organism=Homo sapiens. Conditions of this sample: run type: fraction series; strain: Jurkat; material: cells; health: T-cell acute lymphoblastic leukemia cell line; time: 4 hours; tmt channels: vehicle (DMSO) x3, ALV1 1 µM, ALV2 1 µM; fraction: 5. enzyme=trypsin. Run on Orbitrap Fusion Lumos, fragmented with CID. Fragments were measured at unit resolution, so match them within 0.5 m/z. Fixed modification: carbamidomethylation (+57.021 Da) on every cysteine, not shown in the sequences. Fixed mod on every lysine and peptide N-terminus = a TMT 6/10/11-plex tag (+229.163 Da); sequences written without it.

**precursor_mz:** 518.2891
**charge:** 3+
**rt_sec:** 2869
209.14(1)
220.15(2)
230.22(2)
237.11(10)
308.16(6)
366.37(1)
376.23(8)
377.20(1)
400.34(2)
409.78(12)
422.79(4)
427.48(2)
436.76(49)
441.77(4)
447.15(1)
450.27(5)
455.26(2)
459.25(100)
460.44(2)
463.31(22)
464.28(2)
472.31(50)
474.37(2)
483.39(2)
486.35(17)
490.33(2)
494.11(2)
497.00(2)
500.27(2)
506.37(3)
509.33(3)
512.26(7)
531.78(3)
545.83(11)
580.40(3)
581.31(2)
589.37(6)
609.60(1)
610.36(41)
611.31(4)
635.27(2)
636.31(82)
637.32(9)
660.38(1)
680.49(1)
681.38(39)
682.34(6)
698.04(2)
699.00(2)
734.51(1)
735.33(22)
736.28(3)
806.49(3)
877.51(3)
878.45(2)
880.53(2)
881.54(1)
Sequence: YGADVHAFSK
Posterior probability: 0.99
Calculated monoisotopic mass: 1551.8451 Da
Mass error: +0.2 ppm
Intensity explained: 81%
Bond coverage: 7 of 9
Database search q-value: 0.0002
Organism: Homo sapiens
Observed mass: 1551.845 Da
Peak annotations: y1 +K at 376.23, y2 +S at 463.31, y3 +F at 610.36, y4 +A at 681.38, y5^2 +H at 409.78, y6^2 +V at 459.25, b2 +YG at 450.27, b4 +AD at 636.31, b5 +V at 735.33, b6^2 +H at 436.76, b7^2 +A at 472.31, b8^2 +F at 545.83, b9^2 +S at 589.37, y1 iso1 at 377.20, y2 iso1 at 464.28, y3 iso1 at 611.31, b4 iso1 at 637.32, y4 iso1 at 682.34, b5 iso1 at 736.28